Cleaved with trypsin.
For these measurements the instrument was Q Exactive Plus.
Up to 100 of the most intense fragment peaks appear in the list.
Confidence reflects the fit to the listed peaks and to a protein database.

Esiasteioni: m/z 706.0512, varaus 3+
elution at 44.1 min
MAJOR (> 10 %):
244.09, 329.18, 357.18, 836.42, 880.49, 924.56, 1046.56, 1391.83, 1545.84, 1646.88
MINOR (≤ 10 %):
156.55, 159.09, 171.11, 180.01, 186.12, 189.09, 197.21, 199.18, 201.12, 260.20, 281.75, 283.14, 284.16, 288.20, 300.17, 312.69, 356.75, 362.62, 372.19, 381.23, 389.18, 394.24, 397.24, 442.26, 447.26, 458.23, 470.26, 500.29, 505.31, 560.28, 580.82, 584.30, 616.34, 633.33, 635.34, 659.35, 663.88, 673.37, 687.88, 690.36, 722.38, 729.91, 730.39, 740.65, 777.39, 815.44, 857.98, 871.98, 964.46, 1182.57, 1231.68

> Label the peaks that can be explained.
288.20 is y2, 722.38 is y6, 836.42 is y7, 1046.56 is y9, 1231.68 is y11, 616.34 is y11++, 673.37 is y12++, 729.91 is y13++, 1545.84 is y14, 1646.88 is y15, 880.49 is y16++, 244.09 is b3, 357.18 is b4, 470.26 is b5, 815.44 is y15-NH3++, 871.98 is y16-NH3++, 329.18 is a4, 442.26 is a5, 186.12 is internal GK, 189.09 is internal TS, 201.12 is internal SL, 300.17 is internal NGK, 372.19 is internal SLNG

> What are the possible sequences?
AGDIITSLNGKPLNSFAELR, 99%

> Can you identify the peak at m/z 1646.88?
The peak at m/z 1646.88 is the ion y15, which here means the last 15 residues (TSLNGKPLNSFAELR), charge 1+.

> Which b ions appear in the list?
b3, b4 and b5.